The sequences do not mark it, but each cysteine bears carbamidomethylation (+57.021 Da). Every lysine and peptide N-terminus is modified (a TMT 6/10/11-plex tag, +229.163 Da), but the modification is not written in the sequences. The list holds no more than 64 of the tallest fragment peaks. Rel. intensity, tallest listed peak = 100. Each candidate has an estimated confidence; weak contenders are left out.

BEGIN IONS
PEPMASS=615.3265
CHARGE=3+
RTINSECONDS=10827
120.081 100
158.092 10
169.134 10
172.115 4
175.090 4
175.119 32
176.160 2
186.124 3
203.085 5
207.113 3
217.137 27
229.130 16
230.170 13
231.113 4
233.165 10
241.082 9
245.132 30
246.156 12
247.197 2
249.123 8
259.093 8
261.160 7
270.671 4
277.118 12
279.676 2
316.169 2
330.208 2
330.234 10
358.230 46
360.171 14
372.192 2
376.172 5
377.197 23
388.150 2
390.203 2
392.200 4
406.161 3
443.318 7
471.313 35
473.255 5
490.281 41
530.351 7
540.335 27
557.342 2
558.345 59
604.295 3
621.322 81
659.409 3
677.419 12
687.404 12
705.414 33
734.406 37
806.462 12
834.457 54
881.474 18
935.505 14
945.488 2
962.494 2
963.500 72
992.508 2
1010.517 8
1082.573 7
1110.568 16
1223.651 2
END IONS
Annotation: [(175.119, "y(1)"), (246.156, "y(2)"), (377.197, "y(3)"), (490.281, "y(4)"), (621.322, "y(5)"), (734.406, "y(6)"), (881.474, "y(7)"), (1010.517, "y(8)"), (358.230, "b(1)"), (471.313, "b(2)"), (558.345, "b(3)"), (705.414, "b(4)"), (834.457, "b(5)"), (963.500, "b(6)"), (1110.568, "b(7)"), (1223.651, "b(8)"), (158.092, "y(1)-NH3"), (229.130, "y(2)-NH3"), (360.171, "y(3)-NH3"), (473.255, "y(4)-NH3"), (604.295, "y(5)-NH3"), (992.508, "y(8)-H2O"), (540.335, "b(3)-H2O"), (687.404, "b(4)-H2O"), (945.488, "b(6)-H2O"), (330.234, "a(1)"), (443.318, "a(2)"), (530.351, "a(3)"), (677.419, "a(4)"), (806.462, "a(5)"), (935.505, "a(6)"), (1082.573, "a(7)"), (175.090, "internal MA-CO"), (203.085, "internal MA"), (217.137, "internal IM-CO"), (233.165, "internal FI-CO"), (241.082, "internal EE-H2O"), (245.132, "internal IM"), (249.123, "internal FE-CO"), (259.093, "internal EE"), (261.160, "internal FI"), (277.118, "internal FE"), (316.169, "internal LMA"), (372.192, "internal EFI-H2O"), (376.172, "internal MLM"), (388.150, "internal FEE-H2O"), (390.203, "internal EFI"), (392.200, "internal FIM"), (406.161, "internal FEE"), (120.081, "F immonium"), (230.170, "whole tag")]
Sequences that fit:
* QLSFEEFIMLMAR (prob. 99%)
Mods: only the fixed ones; Theoretical neutral mass: 1842.9575 Da; Share of listed intensity explained: 96%; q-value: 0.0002; Protein match: Protein S100-A9 (S100A9, P06702); Position in protein: 73-85; Measured neutral mass: 1842.958 Da

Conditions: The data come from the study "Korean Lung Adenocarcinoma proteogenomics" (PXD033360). The biological material was derived from Homo sapiens. The digestion used trypsin. The instrument was Q Exactive, and the fragmentation method was HCD.